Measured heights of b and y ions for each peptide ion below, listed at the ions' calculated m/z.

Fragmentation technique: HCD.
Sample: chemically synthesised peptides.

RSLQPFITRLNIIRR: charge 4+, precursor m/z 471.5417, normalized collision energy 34
175.12 65 y1
243.15 24 b4^2
244.14 12 b2
291.67 6 b5^2
357.22 82 b3
466.96 71 y11^3
485.28 100 b4
521.34 24 y8^2
570.35 12 b14^3
576.35 18 y14^3
577.88 47 y9^2
651.41 18 y10^2
699.94 53 y11^2

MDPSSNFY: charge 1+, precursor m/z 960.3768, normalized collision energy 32
182.08 7 y1
247.07 33 b2
329.15 58 y2
344.13 11 b3
431.16 16 b4
443.19 9 y3
518.19 21 b5
530.22 4 y4
617.26 4 y5
632.23 26 b6
714.31 100 y6
779.30 45 b7

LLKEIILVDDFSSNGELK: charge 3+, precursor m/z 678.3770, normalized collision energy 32
147.11 29 y1
227.18 24 b2
260.20 31 y2
355.27 5 b3
355.74 5 b6^2
389.24 4 y3
412.29 6 b7^2
441.22 4 y8^2
446.26 22 y4
484.31 45 b4
560.30 18 y5
597.40 72 b5
647.34 45 y6
710.48 92 b6
734.37 100 y7
775.41 4 y14^2
823.57 66 b7
881.44 39 y8
887.47 3 b16^2
922.63 10 b8
960.52 3 y17^2
996.46 25 y9
1037.66 4 b9
1111.49 67 y10
1152.69 14 b10
1210.56 13 y11

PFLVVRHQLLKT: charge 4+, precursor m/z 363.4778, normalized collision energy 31
120.07 54 y1
245.13 100 b2
248.16 80 y2
326.53 9 b8^3
356.73 14 b6^2
358.21 48 b3
361.24 23 y3
365.23 9 y9^3
425.26 24 b7^2
448.28 6 y7^2
457.28 16 b4
474.33 7 y4
489.29 35 b8^2
497.81 19 y8^2
545.83 6 b9^2
547.35 29 y9^2
556.35 5 b5
603.89 8 y10^2
712.45 23 b6
849.51 17 b7
994.62 8 y8

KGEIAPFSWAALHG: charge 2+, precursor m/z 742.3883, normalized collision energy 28
186.12 4 b2
213.10 100 y2
315.17 13 b3
326.18 17 y3
397.22 13 y4
428.25 22 b4
468.26 9 y5
499.29 52 b5
544.28 13 b10^2
579.80 9 b11^2
654.34 4 y6
704.87 30 b13^2
741.37 4 y7
830.44 4 b8
985.49 61 y9
1056.53 22 y10
1087.56 9 b10
1158.59 17 b11
1169.61 4 y11
1271.68 39 b12
1355.67 9 y13

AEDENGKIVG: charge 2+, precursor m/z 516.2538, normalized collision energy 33
175.11 35 y2
201.09 100 b2
316.11 27 b3
372.66 2 b7^2
416.29 6 y4
429.20 7 b8^2
445.16 4 b4
473.31 17 y5
559.20 8 b5
587.35 16 y6
616.22 10 b6
716.39 8 y7
744.32 35 b7
831.42 34 y8
857.40 71 b8
960.46 3 y9

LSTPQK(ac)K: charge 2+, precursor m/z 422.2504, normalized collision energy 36
147.11 10 y1
201.12 13 b2
271.67 43 y4^2
317.22 82 y2
322.19 3 y5^2
445.28 17 y3
542.33 100 y4
643.38 14 y5
730.41 14 y6

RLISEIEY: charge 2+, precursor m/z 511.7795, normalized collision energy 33
182.08 65 y1
270.19 1 b2
311.12 3 y2
383.28 6 b3
470.31 4 b4
599.35 100 b5
712.44 50 b6
841.48 65 b7

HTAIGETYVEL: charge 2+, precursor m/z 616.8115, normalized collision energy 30
132.10 35 y1
239.11 11 b2
261.14 22 y2
310.15 6 b3
355.68 11 b7^2
360.21 10 y3
423.24 16 b4
437.21 8 b8^2
486.74 6 b9^2
609.30 19 b6
710.35 70 b7
873.41 100 b8
972.48 60 b9
1101.52 21 b10

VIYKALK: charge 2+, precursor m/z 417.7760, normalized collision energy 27
147.11 12 y1
213.16 31 b2
260.20 5 y2
311.70 7 y5^2
331.23 18 y3
368.24 22 y6^2
459.33 10 y4
575.36 3 b5
622.39 100 y5
688.44 2 b6
735.48 23 y6

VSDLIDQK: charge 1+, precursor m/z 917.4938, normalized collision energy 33
147.11 12 y1
187.11 6 b2
275.17 49 y2
302.13 100 b3
390.20 63 y3
415.22 63 b4
503.28 29 y4
528.30 17 b5
616.37 18 y5
643.33 13 b6
731.39 9 y6
771.39 4 b7
818.43 9 y7